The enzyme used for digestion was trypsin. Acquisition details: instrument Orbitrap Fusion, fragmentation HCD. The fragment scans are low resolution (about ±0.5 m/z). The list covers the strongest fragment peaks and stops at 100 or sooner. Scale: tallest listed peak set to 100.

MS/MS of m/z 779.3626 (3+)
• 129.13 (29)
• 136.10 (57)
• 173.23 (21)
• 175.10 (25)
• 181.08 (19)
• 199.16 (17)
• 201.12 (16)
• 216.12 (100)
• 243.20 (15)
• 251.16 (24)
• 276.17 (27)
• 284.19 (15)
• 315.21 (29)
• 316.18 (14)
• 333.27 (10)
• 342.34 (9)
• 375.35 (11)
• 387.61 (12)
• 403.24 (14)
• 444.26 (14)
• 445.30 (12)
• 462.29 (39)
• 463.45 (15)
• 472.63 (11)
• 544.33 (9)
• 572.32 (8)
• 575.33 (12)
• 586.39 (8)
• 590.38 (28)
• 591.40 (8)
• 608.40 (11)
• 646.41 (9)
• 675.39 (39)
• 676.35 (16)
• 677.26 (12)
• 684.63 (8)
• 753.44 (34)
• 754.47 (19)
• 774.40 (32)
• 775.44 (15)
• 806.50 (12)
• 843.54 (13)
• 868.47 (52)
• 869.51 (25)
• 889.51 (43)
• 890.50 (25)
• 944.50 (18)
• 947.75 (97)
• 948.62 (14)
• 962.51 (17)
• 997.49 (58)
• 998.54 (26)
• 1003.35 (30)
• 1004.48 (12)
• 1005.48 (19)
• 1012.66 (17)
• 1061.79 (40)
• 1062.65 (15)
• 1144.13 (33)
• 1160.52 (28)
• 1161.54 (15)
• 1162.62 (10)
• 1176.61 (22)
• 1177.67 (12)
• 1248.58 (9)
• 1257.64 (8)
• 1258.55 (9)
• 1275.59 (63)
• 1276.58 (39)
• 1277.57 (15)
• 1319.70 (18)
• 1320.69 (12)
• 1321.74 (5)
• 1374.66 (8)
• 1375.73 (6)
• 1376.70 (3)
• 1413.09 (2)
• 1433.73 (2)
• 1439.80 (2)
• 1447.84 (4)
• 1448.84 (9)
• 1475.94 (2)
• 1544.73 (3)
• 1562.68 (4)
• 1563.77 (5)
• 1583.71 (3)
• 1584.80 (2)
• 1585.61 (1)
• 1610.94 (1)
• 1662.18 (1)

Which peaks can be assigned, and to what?
y(1) 175.10; y(2) 276.17; y(3) 375.35; y(4) 462.29; y(5) 590.38; y(6) 753.44; y(7) 868.47; y(8) 997.49; y(9) 1160.52; y(10) 1275.59; y(11) 1374.66; y(13) 1562.68; b(2) 243.20; b(3) 342.34; b(5) 544.33; b(6) 675.39; b(7) 774.40; b(9) 962.51; b(11) 1176.61; b(14) 1583.71; y(4)-18 444.26; y(5)-18 572.32; y(10)-17 1258.55; y(13)-18 1544.73; b(9)-18 944.50; imm(Y) 136.10; y(4) iso1 463.45; y(5) iso1 591.40; b(6) iso1 676.35; y(6) iso1 754.47; b(7) iso1 775.44; y(7) iso1 869.51; y(8) iso1 998.54; y(9) iso1 1161.54; b(11) iso1 1177.67; y(10) iso1 1276.58; y(11) iso1 1375.73; y(13) iso1 1563.77; b(14) iso1 1584.80

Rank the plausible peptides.
NKVDSMVSTVDYEDYQSVTR (high)

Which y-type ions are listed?
y1, y2, y3, y4, y5, y6, y7, y8, y9, y10, y11 and y13.

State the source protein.
Serine/threonine-protein kinase ATR (ATR, Q13535), residues 1612 to 1631.

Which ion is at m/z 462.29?
The ion at m/z 462.29 is y(4), corresponding to the last 4 residues (SVTR), charge 1+.